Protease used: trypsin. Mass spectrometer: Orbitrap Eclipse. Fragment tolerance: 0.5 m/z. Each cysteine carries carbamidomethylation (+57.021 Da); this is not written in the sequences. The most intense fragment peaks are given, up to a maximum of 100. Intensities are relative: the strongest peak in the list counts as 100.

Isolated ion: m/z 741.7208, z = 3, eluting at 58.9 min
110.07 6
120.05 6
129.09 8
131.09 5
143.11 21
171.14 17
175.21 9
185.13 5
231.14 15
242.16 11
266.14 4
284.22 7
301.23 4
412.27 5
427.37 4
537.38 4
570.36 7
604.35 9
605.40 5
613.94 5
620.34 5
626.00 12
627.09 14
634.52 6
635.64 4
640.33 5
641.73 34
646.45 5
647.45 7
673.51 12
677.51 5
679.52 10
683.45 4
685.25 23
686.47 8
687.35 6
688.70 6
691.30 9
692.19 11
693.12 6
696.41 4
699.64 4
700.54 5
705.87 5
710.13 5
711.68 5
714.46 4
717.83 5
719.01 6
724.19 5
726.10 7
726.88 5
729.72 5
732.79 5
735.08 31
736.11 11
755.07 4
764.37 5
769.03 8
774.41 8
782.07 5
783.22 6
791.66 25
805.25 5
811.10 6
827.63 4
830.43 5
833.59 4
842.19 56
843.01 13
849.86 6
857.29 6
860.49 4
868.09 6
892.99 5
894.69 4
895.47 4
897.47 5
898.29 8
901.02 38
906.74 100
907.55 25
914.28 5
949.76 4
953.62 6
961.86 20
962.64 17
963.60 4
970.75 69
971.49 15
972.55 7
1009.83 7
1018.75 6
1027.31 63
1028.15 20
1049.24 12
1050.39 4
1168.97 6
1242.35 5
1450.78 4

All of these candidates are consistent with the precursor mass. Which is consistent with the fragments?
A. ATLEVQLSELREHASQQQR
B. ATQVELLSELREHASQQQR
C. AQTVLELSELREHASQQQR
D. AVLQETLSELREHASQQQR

D

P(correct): 99%
Peak identities:
110.07  immonium H
143.11  a2
171.14  b2
175.21  y1
266.14  b3-H2O
284.22  b3
412.27  b4
570.36  y9++
627.09  y10++
646.45  y5
685.25  y17+++ or b12++
691.30  y11++
735.08  y12++
791.66  y13++
842.19  y14++
906.74  y15++
961.86  y16-H2O++ or y16-NH3++
970.75  y16++
971.49  b9
972.55  b9 iso1
1027.31  y17++